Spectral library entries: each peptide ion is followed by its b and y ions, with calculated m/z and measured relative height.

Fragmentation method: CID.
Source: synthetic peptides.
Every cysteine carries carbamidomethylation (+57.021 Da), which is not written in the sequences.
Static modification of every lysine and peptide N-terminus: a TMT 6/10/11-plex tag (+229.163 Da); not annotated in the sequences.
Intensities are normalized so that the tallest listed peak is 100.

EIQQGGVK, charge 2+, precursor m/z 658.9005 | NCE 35
ion 359.213: 100.00 "b1", ion 376.276: 80.47 "y1", ion 423.256: 1.15 "y6(2+)", ion 472.297: 65.53 "b2", ion 475.344: 10.35 "y2",
ion 479.798: 9.20 "y7(2+)", ion 532.366: 27.59 "y3", ion 589.387: 87.35 "y4", ion 600.355: 71.24 "b3", ion 717.446: 44.82 "y5",
ion 728.414: 54.00 "b4", ion 785.435: 18.40 "b5", ion 842.457: 26.44 "b6", ion 845.504: 62.06 "y6", ion 941.525: 54.00 "b7",
ion 958.588: 67.82 "y7"

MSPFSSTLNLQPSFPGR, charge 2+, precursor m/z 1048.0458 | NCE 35
ion 329.193: 12.00 "y3", ion 361.211: 16.00 "b1", ion 448.243: 31.01 "b2", ion 476.262: 5.00 "y4", ion 545.295: 3.00 "b3",
ion 563.294: 5.00 "y5", ion 615.336: 1.00 "y11(2+)", ion 658.852: 1.00 "y12(2+)", ion 660.346: 100.00 "y6", ion 692.364: 12.00 "b4",
ion 702.367: 1.00 "y13(2+)", ion 779.396: 14.00 "b5", ion 788.405: 18.99 "y7", ion 824.428: 2.00 "y15(2+)", ion 866.428: 12.00 "b6",
ion 867.944: 2.00 "y16(2+)", ion 901.489: 17.00 "y8", ion 967.476: 14.00 "b7", ion 1015.532: 37.01 "y9", ion 1080.560: 12.00 "b8",
ion 1128.616: 15.00 "y10", ion 1194.603: 23.00 "b9", ion 1229.664: 14.00 "y11", ion 1307.687: 29.00 "b10", ion 1316.696: 16.00 "y12",
ion 1403.728: 16.00 "y13", ion 1435.745: 71.00 "b11", ion 1532.798: 1.00 "b12", ion 1550.796: 5.00 "y14", ion 1619.830: 3.00 "b13",
ion 1647.849: 56.01 "y15", ion 1734.881: 23.00 "y16", ion 1766.898: 7.00 "b14", ion 1920.973: 3.00 "b16"

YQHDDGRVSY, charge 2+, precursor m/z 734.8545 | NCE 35
ion 368.182: 2.00 "y3", ion 393.234: 9.00 "b1", ion 444.706: 4.00 "b5(2+)", ion 473.217: 4.00 "b6(2+)", ion 474.712: 2.00 "y8(2+)",
ion 521.292: 21.00 "b2", ion 524.283: 4.00 "y4", ion 538.741: 3.00 "y9(2+)", ion 551.267: 26.00 "b7(2+)", ion 581.304: 98.00 "y5",
ion 600.802: 6.00 "b8(2+)", ion 644.318: 23.00 "b9(2+)", ion 658.351: 14.00 "b3", ion 696.331: 66.99 "y6", ion 773.378: 68.99 "b4",
ion 811.358: 7.00 "y7", ion 888.405: 100.00 "b5", ion 945.426: 2.00 "b6", ion 948.417: 11.00 "y8", ion 1076.476: 7.00 "y9"

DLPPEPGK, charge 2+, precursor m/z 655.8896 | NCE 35
ion 345.197: 54.98 "b1", ion 376.276: 6.00 "y1", ion 427.253: 23.00 "y6(2+)", ion 433.297: 2.00 "y2", ion 458.281: 60.99 "b2",
ion 530.350: 60.01 "y3", ion 555.334: 9.00 "b3", ion 659.393: 2.00 "y4", ion 756.445: 18.99 "y5", ion 781.429: 28.00 "b5",
ion 853.498: 100.00 "y6", ion 935.504: 1.00 "b7", ion 966.582: 12.00 "y7"

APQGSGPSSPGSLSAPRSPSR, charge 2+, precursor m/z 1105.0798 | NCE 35
ion 359.204: 8.00 "y3", ion 446.236: 14.00 "y4", ion 526.319: 14.00 "b3", ion 583.340: 10.00 "b4", ion 602.337: 2.00 "y5",
ion 606.328: 2.00 "y12(2+)", ion 670.372: 18.01 "b5", ion 699.390: 18.01 "y6", ion 727.394: 18.01 "b6", ion 741.887: 4.00 "y15(2+)",
ion 770.427: 12.00 "y7", ion 813.913: 6.00 "y17(2+)", ion 824.446: 4.00 "b7", ion 842.424: 10.00 "y18(2+)", ion 857.459: 6.00 "y8",
ion 882.466: 14.00 "b17(2+)", ion 906.453: 2.00 "y19(2+)", ion 911.478: 28.00 "b8", ion 925.982: 12.00 "b18(2+)", ion 954.980: 100.00 "y20(2+)",
ion 970.543: 22.00 "y9", ion 974.508: 10.00 "b19(2+)", ion 998.510: 50.00 "b9", ion 1018.024: 52.00 "b20(2+)", ion 1057.575: 6.00 "y10",
ion 1095.563: 8.00 "b10", ion 1152.585: 12.00 "b11", ion 1211.649: 28.00 "y12", ion 1239.617: 14.00 "b12", ion 1298.681: 10.00 "y13",
ion 1352.701: 12.00 "b13", ion 1439.733: 18.01 "b14", ion 1482.766: 14.00 "y15", ion 1510.770: 24.00 "b15", ion 1539.787: 6.00 "y16",
ion 1626.819: 4.00 "y17", ion 1683.841: 4.00 "y18", ion 1763.924: 16.00 "b17", ion 1850.956: 10.00 "b18", ion 1908.952: 8.00 "y20"

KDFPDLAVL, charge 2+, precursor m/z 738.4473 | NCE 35
ion 531.305: 48.00 "b5(2+)", ion 587.428: 20.00 "b1", ion 623.366: 79.00 "b7(2+)", ion 627.371: 1.00 "y6", ion 672.900: 100.00 "b8(2+)",
ion 702.455: 18.99 "b2", ion 774.440: 8.00 "y7", ion 849.523: 4.00 "b3", ion 1061.603: 2.00 "b5", ion 1174.687: 2.00 "b6",
ion 1245.724: 2.00 "b7"